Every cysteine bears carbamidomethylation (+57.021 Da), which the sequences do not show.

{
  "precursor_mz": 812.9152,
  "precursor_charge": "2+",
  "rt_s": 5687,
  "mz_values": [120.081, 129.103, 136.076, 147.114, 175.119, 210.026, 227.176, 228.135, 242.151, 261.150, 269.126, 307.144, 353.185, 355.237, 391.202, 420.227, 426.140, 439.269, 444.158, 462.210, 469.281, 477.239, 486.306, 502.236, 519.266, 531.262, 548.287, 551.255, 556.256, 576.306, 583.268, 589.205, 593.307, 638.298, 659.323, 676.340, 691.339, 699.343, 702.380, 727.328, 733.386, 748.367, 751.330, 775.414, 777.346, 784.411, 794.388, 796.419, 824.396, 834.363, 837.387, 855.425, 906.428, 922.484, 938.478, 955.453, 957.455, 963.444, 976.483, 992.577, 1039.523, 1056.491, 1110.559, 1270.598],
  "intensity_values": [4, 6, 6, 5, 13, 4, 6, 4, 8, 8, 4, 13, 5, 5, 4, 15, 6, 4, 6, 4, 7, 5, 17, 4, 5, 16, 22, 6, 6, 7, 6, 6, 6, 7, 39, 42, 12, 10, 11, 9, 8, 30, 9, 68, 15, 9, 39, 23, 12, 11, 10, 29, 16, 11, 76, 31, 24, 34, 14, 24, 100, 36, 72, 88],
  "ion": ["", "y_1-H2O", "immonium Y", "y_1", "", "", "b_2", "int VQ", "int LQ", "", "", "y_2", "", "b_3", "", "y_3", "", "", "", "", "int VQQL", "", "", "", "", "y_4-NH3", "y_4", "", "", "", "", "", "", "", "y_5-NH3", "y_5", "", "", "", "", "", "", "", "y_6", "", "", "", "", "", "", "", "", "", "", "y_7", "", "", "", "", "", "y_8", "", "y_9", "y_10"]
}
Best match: LLQCATYVQQLCK
Match confidence: high, 99%
PTMs: only the fixed ones
Chemical formula: C70H117N19O21S2
Explained intensity: 51%
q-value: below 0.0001
Organism: Toxoplasma gondii

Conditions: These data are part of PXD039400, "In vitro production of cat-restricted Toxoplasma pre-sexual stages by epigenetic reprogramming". Organisms in this study: Homo sapiens and Toxoplasma gondii RH. Sample details: strain: RH AP2XII-1 mAID / AP2XI-2 mAID; material: infected human foreskin fibroblast cells; genotype: AP2XII-1 and AP2XI-2 conditional double knockdown (auxin-inducible degron); treatment: indole-3-acetic acid (AP2 depletion); time: 48 h; medium: DMEM with 10% fetal bovine serum. Peptides were generated by digestion with trypsin. Acquisition was done on Q Exactive HF.